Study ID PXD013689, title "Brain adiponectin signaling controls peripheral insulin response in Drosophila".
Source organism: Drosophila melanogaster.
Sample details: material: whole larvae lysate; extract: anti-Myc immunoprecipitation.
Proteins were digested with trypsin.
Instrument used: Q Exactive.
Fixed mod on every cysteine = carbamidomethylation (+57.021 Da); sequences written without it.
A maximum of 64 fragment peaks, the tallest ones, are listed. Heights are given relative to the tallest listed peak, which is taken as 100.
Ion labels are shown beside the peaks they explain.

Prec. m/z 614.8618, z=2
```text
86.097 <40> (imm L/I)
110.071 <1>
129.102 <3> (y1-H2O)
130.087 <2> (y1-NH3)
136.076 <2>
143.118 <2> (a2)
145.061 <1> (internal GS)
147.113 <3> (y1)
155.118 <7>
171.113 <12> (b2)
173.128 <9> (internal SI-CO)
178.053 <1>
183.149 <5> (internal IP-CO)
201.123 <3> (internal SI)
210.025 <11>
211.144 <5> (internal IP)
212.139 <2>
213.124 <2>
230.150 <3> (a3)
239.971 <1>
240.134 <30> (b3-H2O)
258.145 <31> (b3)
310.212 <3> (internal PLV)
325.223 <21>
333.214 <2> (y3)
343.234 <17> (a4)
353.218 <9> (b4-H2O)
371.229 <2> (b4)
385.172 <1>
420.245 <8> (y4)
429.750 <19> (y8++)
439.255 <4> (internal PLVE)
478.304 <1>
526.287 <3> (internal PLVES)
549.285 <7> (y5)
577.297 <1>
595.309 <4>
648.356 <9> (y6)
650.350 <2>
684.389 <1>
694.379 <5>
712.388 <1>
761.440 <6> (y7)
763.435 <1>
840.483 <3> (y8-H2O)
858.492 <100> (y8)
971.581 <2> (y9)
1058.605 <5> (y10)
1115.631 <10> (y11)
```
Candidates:
1. IGSIPLVESSVK, 0.99
Modifications: none | Mass error: +1.3 ppm | Explained intensity: 84% | Cleavages seen: 10 of 11 | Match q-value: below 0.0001 | Precursor neutral mass: 1227.709 Da | Residues whose order the peaks leave open: S10-V11